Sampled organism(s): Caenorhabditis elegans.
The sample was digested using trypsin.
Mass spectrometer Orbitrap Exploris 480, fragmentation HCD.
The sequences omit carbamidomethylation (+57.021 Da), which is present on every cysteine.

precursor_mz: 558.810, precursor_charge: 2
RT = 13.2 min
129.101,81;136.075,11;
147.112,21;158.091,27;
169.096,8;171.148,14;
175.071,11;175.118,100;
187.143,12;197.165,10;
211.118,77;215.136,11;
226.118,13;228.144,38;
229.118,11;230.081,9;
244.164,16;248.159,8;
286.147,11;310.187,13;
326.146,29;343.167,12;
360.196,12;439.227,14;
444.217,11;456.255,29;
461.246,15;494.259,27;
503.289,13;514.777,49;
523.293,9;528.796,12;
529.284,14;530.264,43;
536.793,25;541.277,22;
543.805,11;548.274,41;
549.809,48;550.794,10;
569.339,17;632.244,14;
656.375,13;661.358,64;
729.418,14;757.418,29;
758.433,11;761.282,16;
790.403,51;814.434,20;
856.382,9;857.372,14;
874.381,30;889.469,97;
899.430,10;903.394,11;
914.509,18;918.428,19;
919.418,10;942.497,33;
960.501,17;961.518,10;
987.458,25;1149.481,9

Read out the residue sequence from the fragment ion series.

The neutral mass calculated from the precursor m/z 558.810 and charge 2+ is 1115.605 Da.

In the y series, reading runs from the C-terminus and begins at water plus a proton (19.018):
y1 175.118: +156.100 = R
y3 360.196: +185.078 = maybe A + N, or G + Q; order not shown
y4 461.246: +101.050 = T
y5 548.274: +87.028 = S
y6 661.358: +113.084 = L/I
y7 790.403: +129.045 = E
y8 889.469: +99.066 = V
Difference between MH+ and the last y ion: 227.14 = maybe A + R, or K + V, or L/I + N, or Q + V; order not shown

The b series goes from the N-terminus, and its starting value is a proton (1.007):
b2 228.144: +227.137 = maybe A + R, or L/I + N, or Q + V; order not shown
b4 456.255: +228.111 = maybe D + L/I, or E + V, or M + P; order not shown
b5 569.339: +113.084 = L/I
b6 656.375: +87.036 = S
b7 757.418: +101.043 = T
b8 814.434: +57.016 = G
b9 942.497: +128.063 = Q
Remainder from the last b ion to MH+ minus water: 156.11 = R

Reading, N- to C-terminus: [gap 227.137]VELSTGQR (unresolved stretches are given as masses). Mass does not tell L from I, so L stands for either.

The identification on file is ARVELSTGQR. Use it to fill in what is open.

227.137 Da is AR, whose residues add up to 227.138.
Total: 1115.605 Da calculated, 1115.605 Da from the precursor.

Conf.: almost certain, 99%
Peak annotations: y1-NH3 at 158.091; y1 at 175.118; b2-NH3 at 211.118; b2 at 228.144; VE internal at 229.118; y2-NH3 at 286.147; b3-NH3 at 310.187; y3-NH3 at 343.167; y3 at 360.196; b4-NH3 at 439.227; y4-NH3 at 444.217; b4 at 456.255; y4 at 461.246; y9-NH3^2+ at 514.777; y9^2+ at 523.293; y5-H2O at 530.264; y5 at 548.274; precursor-H2O^2+ at 549.809; b5 at 569.339; b6 at 656.375; y6 at 661.358; a7 at 729.418; b7 at 757.418; y7 at 790.403; b8 at 814.434; y8 at 889.469; b9 at 942.497